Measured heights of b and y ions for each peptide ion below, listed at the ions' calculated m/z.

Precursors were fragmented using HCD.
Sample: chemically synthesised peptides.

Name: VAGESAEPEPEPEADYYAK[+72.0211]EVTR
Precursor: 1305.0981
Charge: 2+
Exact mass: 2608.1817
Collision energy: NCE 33
m/z (Th)	Relative intensity %	Annotation
175.119	9	y1
228.134	9	b3
276.167	11	y2
357.177	5	b4
375.235	9	y3
444.209	6	b5
504.278	15	y4
515.246	13	b6
644.289	12	b7
704.394	12	y5
757.362	40	y12 2+
775.431	19	y6
870.410	23	y14 2+
938.494	14	y7
983.457	8	y16 2+
1101.557	47	y8
1216.584	16	y9
1287.622	26	y10
1513.717	100	y12
1642.760	5	y13
1739.812	71	y14
1868.855	5	y15
1965.908	64	y16
END

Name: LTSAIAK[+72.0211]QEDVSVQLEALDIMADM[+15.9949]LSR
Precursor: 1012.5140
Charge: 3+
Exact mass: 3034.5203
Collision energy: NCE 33
m/z (Th)	Relative intensity %	Annotation
175.119	62	y1
215.139	42	b2
262.151	28	y2
373.208	37	b4
486.292	30	b5
522.270	27	y4
557.329	19	b6
637.297	37	y5
708.334	73	y6
757.445	40	b7
828.446	32	b15 2+
839.375	100	y7
885.504	17	b8
952.459	49	y8
1014.547	21	b9
1067.486	97	y9
1129.573	23	b10
1180.570	44	y10
1228.642	30	b11
1251.607	59	y11
1380.650	30	y12
1493.734	38	y13
END

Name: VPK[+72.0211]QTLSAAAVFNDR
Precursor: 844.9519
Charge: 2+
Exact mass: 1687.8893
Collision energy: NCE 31
m/z (Th)	Relative intensity %	Annotation
175.119	41	y1
197.128	25	b2
290.146	5	y2
397.245	63	b3
404.189	9	y3
525.303	44	b4
551.257	43	y4
650.326	30	y5
721.363	44	y6
739.435	6	b6
792.400	39	y7
795.418	91	y14 2+
826.467	4	b7
863.437	58	y8
950.469	100	y9
968.541	5	b9
1039.578	4	b10
1063.553	53	y10
1138.647	2	b11
1164.601	97	y11
1292.659	100	y12
1492.775	49	y13
END

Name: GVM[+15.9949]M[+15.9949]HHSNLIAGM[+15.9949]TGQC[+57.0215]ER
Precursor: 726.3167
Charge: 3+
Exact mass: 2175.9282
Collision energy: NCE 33
m/z (Th)	Relative intensity %	Annotation
157.097	6	b2
175.119	14	y1
463.684	77	b8 2+
520.226	100	b9 2+
576.768	11	b10 2+
926.361	10	b8
954.377	10	y8
1039.445	22	b9
1152.529	8	b10
END

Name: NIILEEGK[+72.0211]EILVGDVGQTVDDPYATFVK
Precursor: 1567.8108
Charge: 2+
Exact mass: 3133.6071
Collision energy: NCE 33
m/z (Th)	Relative intensity %	Annotation
147.113	5	y1
228.134	39	b2
246.181	6	y2
341.218	46	b3
393.250	9	y3
454.302	14	b4
494.297	15	y4
565.334	15	y5
583.345	12	b5
712.388	10	b6
728.398	5	y6
769.409	10	b7
825.451	100	y7
940.477	16	y8
969.525	14	b8
1055.504	17	y9
1098.568	26	b9
1154.573	5	y10
1211.652	16	b10
1255.620	7	y11
1440.701	13	y13
1539.769	6	y14
1711.817	19	y16
1810.886	4	y17
END

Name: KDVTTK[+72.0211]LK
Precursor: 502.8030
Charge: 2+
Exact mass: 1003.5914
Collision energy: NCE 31
m/z (Th)	Relative intensity %	Annotation
147.113	32	y1
244.129	80	b2
260.197	33	y2
281.184	1	y4 2+
331.708	3	y5 2+
343.198	1	b3
381.242	8	y6 2+
429.750	1	b7 2+
444.245	6	b4
460.313	43	y3
561.361	64	y4
745.409	1	b6
761.477	100	y6
858.493	24	b7
END

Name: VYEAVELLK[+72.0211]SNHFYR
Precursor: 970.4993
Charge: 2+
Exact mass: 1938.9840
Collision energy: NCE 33
m/z (Th)	Relative intensity %	Annotation
175.119	100	y1
263.139	34	b2
338.182	14	y2
392.182	25	b3
463.219	15	b4
823.385	23	y6
1023.501	31	y7
1136.585	38	y8
1378.711	40	y10
1477.780	19	y11
END

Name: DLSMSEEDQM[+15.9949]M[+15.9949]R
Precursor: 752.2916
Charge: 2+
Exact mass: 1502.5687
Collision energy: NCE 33
m/z (Th)	Relative intensity %	Annotation
175.119	37	y1
229.118	100	b2
316.150	68	b3
322.154	18	y2
447.191	3	b4
469.190	15	y3
529.200	5	y8 2+
594.720	3	y9 2+
597.248	22	y4
663.265	4	b6
694.778	13	y11 2+
712.275	31	y5
841.318	37	y6
970.360	35	y7
1057.392	70	y8
1188.433	17	y9
1275.465	23	y10
END

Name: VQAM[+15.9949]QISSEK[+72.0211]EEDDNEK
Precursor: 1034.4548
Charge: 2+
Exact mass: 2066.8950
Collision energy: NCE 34
m/z (Th)	Relative intensity %	Annotation
147.113	10	y1
228.134	74	b2
276.155	8	y2
299.171	50	b3
390.198	33	y3
446.207	13	b4
505.225	34	y4
574.265	12	b5
620.252	37	y5
687.349	6	b6
749.295	32	y6
878.337	29	y7
1078.453	32	y8
1207.496	9	y9
1294.528	34	y10
1381.560	100	y11
1494.644	27	y12
1622.703	8	y13
END